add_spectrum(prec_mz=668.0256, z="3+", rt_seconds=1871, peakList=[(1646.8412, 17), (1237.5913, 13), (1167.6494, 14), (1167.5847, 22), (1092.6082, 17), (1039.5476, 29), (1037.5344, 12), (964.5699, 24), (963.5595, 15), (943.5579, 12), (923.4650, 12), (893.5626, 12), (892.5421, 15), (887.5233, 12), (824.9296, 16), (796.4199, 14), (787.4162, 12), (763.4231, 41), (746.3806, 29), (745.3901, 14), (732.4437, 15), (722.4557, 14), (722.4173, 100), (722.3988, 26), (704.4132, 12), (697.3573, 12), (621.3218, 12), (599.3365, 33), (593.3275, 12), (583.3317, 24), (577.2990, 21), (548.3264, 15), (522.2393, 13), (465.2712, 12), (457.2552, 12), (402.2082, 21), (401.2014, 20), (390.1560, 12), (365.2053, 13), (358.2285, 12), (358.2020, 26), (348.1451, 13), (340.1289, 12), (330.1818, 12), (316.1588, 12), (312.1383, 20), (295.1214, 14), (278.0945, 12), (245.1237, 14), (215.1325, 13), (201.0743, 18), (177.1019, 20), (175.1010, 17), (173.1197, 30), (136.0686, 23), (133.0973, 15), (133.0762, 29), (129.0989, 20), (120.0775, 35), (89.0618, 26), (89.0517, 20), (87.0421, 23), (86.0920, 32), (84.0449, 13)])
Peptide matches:
  KILMNYFEAGLPFLAFK	good, 90%
Modifications: none | Monoisotopic mass: 2001.0798 Da | From protein: Ribonucleoside-diphosphate reductase subunit alpha (nrdA, P55982) | Taxon: Helicobacter pylori
Explained peaks: y6 at 722.42, y8 at 892.54, y9 at 963.56, y10 at 1092.61, b6 at 763.42, b8 at 1039.55, b10 at 1167.58, b5-NH3 at 583.33, b6-NH3 at 746.38, int. LMNY at 522.24, immonium E-H2O at 84.04

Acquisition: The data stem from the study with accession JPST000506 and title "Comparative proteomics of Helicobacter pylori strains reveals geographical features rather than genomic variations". The sample: organism: Helicobacter pylori. Digestion enzyme: trypsin.